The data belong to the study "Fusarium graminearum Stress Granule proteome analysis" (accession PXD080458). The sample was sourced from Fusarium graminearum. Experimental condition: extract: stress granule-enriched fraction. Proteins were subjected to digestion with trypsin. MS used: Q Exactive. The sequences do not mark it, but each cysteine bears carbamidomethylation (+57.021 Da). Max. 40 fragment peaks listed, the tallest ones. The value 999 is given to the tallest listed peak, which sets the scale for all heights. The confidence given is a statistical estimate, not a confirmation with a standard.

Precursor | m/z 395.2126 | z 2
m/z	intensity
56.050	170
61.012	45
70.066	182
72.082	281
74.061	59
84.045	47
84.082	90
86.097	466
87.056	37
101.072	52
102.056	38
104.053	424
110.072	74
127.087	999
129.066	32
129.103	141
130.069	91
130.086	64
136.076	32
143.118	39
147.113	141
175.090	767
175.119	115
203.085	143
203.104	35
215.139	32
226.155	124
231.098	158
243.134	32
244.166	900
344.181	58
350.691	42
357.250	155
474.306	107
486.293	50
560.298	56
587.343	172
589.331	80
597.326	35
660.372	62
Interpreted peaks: y1 +K (147.113); y2 +P (244.166); y3 +L (357.250); y4 +E (486.293); y5 +T (587.343); b2 +AM (203.085); y1-H2O (129.103); y1-NH3 (130.086); y2-H2O (226.155); y6-H2O²⁺ (350.691); a2 (175.090); int TE-CO (203.104); int EL-CO (215.139); int TE (231.098); int EL (243.134); int TEL (344.181); immonium P (70.066); immonium T (74.061); immonium E-H2O (84.045); immonium K-NH3 (84.082); immonium L/I (86.097); immonium E (102.056); immonium M (104.053)
Call: AMTELPK
Estimated confidence: almost certain, 99%
Runners-up: -
Modified residues: none
Formula: C34H60N8O11S
Theoretical neutral mass: 788.4102 Da
Error: +0.5 ppm
Cleavages seen: 5 of 6
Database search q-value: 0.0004
Protein match: NADP-dependent oxidoreductase domain-containing protein (FUG_LOCUS211449, A0A2H3GWQ3)
Location: 157-163
Taxon: Gibberella zeae
Residues whose order the peaks leave open: A1-M2